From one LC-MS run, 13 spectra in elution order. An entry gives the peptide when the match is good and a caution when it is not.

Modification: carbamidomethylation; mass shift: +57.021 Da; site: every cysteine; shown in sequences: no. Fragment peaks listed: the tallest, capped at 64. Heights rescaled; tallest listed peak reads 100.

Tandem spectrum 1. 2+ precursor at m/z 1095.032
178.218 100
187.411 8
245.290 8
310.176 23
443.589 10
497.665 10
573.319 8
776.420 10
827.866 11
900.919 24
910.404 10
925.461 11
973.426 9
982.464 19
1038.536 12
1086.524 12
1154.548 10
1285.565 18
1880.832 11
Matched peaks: {"310.176": "y2", "925.461": "y8", "1154.548": "y10", "1285.565": "y11", "776.420": "b6", "973.426": "y16-NH3++", "1086.524": "p-NH3++"}
Proposed peptide: LIYSGK(gg)QMNDEKTAADYK (0.90)
Order taken from the database: L1-K6, N9-D10, E11-D16, Y17-K18

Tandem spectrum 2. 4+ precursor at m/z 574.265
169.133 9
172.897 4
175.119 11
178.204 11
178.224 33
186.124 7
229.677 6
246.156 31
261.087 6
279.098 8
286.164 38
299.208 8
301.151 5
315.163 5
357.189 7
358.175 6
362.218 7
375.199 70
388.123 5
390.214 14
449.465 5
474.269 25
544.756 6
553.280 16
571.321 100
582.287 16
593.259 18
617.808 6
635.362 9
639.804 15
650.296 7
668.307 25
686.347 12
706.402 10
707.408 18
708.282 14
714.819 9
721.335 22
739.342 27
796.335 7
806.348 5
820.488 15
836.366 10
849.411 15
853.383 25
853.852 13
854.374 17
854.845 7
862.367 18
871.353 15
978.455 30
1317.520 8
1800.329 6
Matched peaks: {"175.119": "y1", "246.156": "y2", "375.199": "y3", "474.269": "y4", "571.321": "y5", "286.164": "y5++", "686.347": "y6", "849.411": "y7", "978.455": "y8", "582.287": "y10++", "639.804": "y11++", "721.335": "y12++", "390.214": "b2", "553.280": "b3", "668.307": "b4", "739.342": "b5", "853.383": "b6", "862.367": "b13++", "357.189": "y3-H2O", "358.175": "y3-NH3", "650.296": "b4-H2O", "836.366": "b6-NH3", "796.335": "b12-NH3++", "853.852": "b13-NH3++", "362.218": "a2", "186.124": "internal GK", "279.098": "internal YD", "301.151": "internal DGK"}
Proposed peptide: K(gg)FYDANYDGKEYDPVEAR (0.99)
Order taken from the database: K1-F2, G9-K10

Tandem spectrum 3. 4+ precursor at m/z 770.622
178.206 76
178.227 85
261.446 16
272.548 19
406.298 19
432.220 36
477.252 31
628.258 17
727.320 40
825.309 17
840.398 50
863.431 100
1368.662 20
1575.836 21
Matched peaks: {"863.431": "y8", "432.220": "y8++", "628.258": "b5", "727.320": "b6", "840.398": "b7", "477.252": "b8++"}
Proposed peptide: THTCQVIIENVSK(gg)STSTSEPTTGCSLK (0.60)

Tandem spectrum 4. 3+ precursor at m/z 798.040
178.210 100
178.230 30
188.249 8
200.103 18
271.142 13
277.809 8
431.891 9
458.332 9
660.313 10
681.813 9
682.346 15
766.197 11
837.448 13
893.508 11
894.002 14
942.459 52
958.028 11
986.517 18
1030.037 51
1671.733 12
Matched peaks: {"682.346": "y6", "942.459": "y8", "200.103": "b2", "271.142": "b3"}
Proposed peptide: AQAWCYSK(gg)NNIPYFETSAK (0.60)

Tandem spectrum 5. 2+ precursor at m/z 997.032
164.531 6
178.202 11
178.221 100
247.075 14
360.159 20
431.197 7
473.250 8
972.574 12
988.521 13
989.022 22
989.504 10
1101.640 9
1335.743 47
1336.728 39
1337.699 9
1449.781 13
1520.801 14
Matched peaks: {"972.574": "y7", "1101.640": "y8", "1335.743": "y10", "1449.781": "y11", "1520.801": "y12", "247.075": "b2", "360.159": "b3", "473.250": "b4", "988.521": "p-NH3++", "989.022": "p-NH3++ isotope"}
Proposed peptide: DMLLANPHELSLLK(gg)ER (0.90)
Order taken from the database: D1-M2, P7-H8, L10-R16

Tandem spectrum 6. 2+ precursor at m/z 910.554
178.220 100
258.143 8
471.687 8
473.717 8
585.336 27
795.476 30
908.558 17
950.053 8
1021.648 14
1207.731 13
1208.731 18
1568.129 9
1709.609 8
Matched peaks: {"585.336": "y5", "795.476": "y7", "908.558": "y8", "1021.648": "y9", "1207.731": "y11", "258.143": "b3", "1208.731": "y11 isotope"}
Proposed peptide: GVTIK(gg)SVILPLPQNVK (0.90)
Order taken from the database: G1-T3, I4-K5, S6-V7, P10-L11, P12-K16

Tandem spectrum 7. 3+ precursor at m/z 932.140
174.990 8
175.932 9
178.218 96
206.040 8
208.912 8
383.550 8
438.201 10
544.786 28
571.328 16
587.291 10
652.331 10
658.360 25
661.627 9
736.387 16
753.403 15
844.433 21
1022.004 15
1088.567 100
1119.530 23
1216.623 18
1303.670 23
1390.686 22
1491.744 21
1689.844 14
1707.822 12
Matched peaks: {"571.328": "y4", "658.360": "y5", "844.433": "y6", "1088.567": "y8", "544.786": "y8++", "1216.623": "y10", "1390.686": "y12", "753.403": "b6", "1303.670": "b11", "652.331": "b11++", "1491.744": "b13", "736.387": "b6-NH3", "587.291": "b10-NH3++", "1689.844": "b16-NH3"}
Proposed peptide: QLLHNFPPDQLTSSGAPFWSGPK(gg)R (0.90)
Order taken from the database: Q1-F6, P7-L11, G15-A16, P17-F18, G21-R24

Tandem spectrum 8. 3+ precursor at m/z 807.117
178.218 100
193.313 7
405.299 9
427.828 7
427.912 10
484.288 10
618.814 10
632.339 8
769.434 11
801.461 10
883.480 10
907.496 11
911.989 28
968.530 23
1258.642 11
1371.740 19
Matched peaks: {"907.496": "y8", "883.480": "y16++", "911.989": "y17++", "968.530": "y18++", "484.288": "b4", "801.461": "b7"}
Proposed peptide: LGAK(gg)LGFVSGLINQGKVEAFEK (0.60)

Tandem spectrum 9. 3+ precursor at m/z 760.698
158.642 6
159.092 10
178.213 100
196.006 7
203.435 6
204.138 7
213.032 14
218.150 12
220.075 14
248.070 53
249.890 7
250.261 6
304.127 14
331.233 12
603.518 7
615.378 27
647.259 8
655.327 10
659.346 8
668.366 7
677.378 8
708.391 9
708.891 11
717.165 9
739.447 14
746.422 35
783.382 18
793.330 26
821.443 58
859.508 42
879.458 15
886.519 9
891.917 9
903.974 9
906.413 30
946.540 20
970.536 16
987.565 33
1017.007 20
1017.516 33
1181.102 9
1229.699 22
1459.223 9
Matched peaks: {"218.150": "y2", "331.233": "y3", "615.378": "y6", "746.422": "y7", "859.508": "y8", "987.565": "y9", "1229.699": "y10", "708.391": "y11++", "821.443": "y13++", "1017.007": "y16++", "248.070": "b2", "647.259": "b9++", "970.536": "y9-NH3", "220.075": "a2", "783.382": "internal PEWK(gg)Q", "159.092": "immonium W", "708.891": "y11++ isotope", "1017.516": "y16++ isotope"}
Proposed peptide: SCFEDPEWK(gg)QLMGQVLAK (0.99)
Order taken from the database: S1-C2, F3-D5, P6-E7, G13-V15, A17-K18

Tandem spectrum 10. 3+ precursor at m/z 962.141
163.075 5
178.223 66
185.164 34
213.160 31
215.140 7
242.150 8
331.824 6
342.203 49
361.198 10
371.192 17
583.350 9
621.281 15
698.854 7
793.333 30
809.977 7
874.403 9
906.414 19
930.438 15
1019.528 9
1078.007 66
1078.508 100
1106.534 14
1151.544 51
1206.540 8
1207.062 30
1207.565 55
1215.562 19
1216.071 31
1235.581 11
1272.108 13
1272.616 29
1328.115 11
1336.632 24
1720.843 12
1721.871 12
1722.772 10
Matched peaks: {"361.198": "y2", "621.281": "y4", "793.333": "y6", "906.414": "y7", "1106.534": "y9", "1235.581": "y10", "1078.007": "y17++", "1151.544": "y18++", "1215.562": "y19++", "1272.108": "y20++", "1336.632": "y21++", "213.160": "b2", "342.203": "b3", "583.350": "b5", "1207.062": "y19-NH3++", "1328.115": "y21-NH3++", "185.164": "a2", "242.150": "internal IQ", "371.192": "internal EIQ", "1078.508": "y17++ isotope", "1207.565": "y19-NH3++ isotope", "1216.071": "y19++ isotope", "1272.616": "y20++ isotope"}
Proposed peptide: LVEIQFPAEHGWK(gg)ESLLGDMEWR (0.99)
Order taken from the database: L1-V2, P7-K13, S15-L16, G18-D19, M20-E21, W22-R23

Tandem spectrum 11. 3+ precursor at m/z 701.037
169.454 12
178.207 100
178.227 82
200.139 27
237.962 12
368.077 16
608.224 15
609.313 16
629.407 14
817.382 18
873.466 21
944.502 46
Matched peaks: {"629.407": "y6", "873.466": "y8", "944.502": "y9", "609.313": "y11++", "200.139": "a2"}
Proposed peptide: NIK(gg)TIAECLADELINAAK (0.60)

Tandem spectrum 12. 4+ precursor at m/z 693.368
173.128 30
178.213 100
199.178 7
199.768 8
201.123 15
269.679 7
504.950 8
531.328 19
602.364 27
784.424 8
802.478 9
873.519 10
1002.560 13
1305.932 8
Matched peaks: {"531.328": "y4", "602.364": "y5", "802.478": "y7", "873.519": "y8", "1002.560": "y9", "201.123": "b2", "173.128": "a2"}
Proposed peptide: SLEGDLEDLKDQIAQLEASLAAAK(gg)K (0.85)
Order taken from the database: S1-L2, E3-L16, S19-L20, A22-K25

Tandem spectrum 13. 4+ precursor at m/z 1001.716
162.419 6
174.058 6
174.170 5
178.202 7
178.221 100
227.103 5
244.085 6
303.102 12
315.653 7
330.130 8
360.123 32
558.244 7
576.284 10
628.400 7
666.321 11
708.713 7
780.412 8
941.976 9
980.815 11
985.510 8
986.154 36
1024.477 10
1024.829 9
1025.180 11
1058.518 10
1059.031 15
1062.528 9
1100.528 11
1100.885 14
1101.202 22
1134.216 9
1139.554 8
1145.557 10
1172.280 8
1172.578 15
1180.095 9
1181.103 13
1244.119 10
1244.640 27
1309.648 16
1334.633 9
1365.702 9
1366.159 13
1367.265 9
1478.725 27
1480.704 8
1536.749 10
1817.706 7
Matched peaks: {"666.321": "y5", "1058.518": "y18++", "1365.702": "y22++", "1478.725": "y24++", "986.154": "y24+++", "1100.528": "y27+++", "174.058": "b1", "303.102": "b2", "360.123": "b3", "330.130": "internal DVD"}
Proposed peptide: (ac)-MEGMDVDLDPELMQK(gg)FSCLGTTDKDVLISEFQR (0.60); alternatively (ac)-MEGMDVDLDPELMQKFSCLGTTDK(gg)DVLISEFQR (0.30)

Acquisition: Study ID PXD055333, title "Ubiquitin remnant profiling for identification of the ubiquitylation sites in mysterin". The biological source of the sample is Homo sapiens. Digest: trypsin. Tandem mass spectra were obtained on Orbitrap Fusion Lumos by means of HCD fragmentation.